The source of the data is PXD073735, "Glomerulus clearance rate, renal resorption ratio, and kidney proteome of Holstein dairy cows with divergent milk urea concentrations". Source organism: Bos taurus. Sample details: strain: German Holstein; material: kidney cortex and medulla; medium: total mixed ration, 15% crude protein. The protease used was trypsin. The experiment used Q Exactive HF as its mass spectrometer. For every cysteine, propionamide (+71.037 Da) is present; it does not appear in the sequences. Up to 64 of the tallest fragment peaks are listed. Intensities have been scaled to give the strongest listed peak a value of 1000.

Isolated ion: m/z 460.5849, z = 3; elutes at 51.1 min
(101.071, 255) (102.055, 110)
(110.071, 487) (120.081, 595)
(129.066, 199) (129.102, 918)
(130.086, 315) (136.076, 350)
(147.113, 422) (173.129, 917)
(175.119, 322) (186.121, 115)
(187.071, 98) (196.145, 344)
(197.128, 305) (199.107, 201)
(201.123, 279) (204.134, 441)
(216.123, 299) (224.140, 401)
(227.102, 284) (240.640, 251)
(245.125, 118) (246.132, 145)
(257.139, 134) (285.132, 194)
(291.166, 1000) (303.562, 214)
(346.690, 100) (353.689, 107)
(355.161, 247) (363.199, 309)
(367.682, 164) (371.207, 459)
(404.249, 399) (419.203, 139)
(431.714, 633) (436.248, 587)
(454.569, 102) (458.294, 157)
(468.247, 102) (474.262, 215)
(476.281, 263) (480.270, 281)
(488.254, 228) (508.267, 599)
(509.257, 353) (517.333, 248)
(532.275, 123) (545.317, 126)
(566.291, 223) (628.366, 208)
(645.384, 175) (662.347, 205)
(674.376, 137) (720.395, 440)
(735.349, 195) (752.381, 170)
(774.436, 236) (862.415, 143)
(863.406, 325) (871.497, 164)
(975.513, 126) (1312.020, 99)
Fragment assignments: immonium Q 101.071, immonium E 102.055, immonium H 110.071, immonium F 120.081, y_1-H2O 129.102, y_1-NH3 130.086, y_1 147.113, a_2 197.128, y_2 204.134, y_3 291.166, b_3-NH3 355.161, y_4 404.249, y_8++ 436.248, internal PEQL 468.247, b_4 509.257, y_5 517.333, y_6-NH3 628.366, y_6 645.384, b_6 735.349, y_7 774.436, b_7 863.406, y_8 871.497
Proposed peptide: [Gln->pyro-Glu]-QLFHPEQLISGK
Confidence: 90%
Modified residues: cyclisation to pyroglutamate on the N-terminus
Calculated monoisotopic mass: 1378.7245 Da
Intensity explained: 44%
Precursor neutral mass: 1378.733 Da